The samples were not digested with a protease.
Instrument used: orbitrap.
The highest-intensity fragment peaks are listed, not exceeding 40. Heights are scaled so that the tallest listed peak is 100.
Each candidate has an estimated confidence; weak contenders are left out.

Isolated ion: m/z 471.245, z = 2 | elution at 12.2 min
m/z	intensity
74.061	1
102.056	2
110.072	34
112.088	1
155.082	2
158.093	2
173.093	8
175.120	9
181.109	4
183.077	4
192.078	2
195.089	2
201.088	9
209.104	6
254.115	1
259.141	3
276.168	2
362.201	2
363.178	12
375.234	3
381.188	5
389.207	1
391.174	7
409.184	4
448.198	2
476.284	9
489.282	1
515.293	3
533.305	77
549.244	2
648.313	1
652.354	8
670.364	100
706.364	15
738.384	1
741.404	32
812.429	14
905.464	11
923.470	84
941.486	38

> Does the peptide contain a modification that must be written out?
No, none to report.

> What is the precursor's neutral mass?
A neutral mass of 940.475 Da follows from (m/z − 1.00728) × 2.

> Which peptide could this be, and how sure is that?
EAAHGTVTR
Certainty: 0.99

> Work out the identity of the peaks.
74.061 (T immonium) | 102.056 (a1) | 110.072 (H immonium) | 112.088 (R-NH3 immonium) | 158.093 (y1-NH3) | 173.093 (a2) | 175.120 (y1) | 181.109 (AH-CO internal) | 183.077 (b2-H2O) | 195.089 (HG internal) | 201.088 (b2) | 209.104 (AH internal) | 254.115 (b3-H2O) | 259.141 (y2-NH3) | 276.168 (y2) | 362.201 (y7-H2O 2+) | 375.234 (y3) | 381.188 (a4) | 391.174 (b4-H2O) | 409.184 (b4) | 448.198 (b5-H2O) | 476.284 (y4) | 515.293 (y5-H2O) | 533.305 (y5) | 549.244 (b6-H2O) | 648.313 (b7-H2O) | 652.354 (y6-H2O) | 670.364 (y6) | 741.404 (y7) | 941.486 (parent)

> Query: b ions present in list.
b2 and b4.